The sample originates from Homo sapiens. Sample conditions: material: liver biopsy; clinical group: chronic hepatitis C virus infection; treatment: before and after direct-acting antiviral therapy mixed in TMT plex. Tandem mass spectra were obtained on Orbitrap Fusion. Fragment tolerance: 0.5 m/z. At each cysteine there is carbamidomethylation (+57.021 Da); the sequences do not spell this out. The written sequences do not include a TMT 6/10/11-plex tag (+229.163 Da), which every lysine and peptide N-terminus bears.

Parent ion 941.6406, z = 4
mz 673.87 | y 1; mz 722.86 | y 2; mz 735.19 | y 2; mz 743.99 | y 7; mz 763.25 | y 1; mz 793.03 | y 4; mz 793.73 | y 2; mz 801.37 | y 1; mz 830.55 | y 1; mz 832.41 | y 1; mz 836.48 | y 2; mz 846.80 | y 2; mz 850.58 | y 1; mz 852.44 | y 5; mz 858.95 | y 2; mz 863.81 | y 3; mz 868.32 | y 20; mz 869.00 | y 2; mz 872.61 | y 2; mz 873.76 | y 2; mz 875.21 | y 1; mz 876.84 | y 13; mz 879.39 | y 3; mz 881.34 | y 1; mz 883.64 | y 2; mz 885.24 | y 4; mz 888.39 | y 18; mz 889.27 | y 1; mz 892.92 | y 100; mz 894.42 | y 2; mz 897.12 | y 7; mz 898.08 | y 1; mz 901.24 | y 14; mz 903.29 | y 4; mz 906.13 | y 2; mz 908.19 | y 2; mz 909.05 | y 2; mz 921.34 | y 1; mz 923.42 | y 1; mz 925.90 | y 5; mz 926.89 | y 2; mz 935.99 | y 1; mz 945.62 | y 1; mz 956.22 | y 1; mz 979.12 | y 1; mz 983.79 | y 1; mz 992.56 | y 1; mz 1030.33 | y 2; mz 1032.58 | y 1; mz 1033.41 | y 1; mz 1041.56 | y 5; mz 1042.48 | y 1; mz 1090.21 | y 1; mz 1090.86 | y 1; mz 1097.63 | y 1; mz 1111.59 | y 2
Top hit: unknown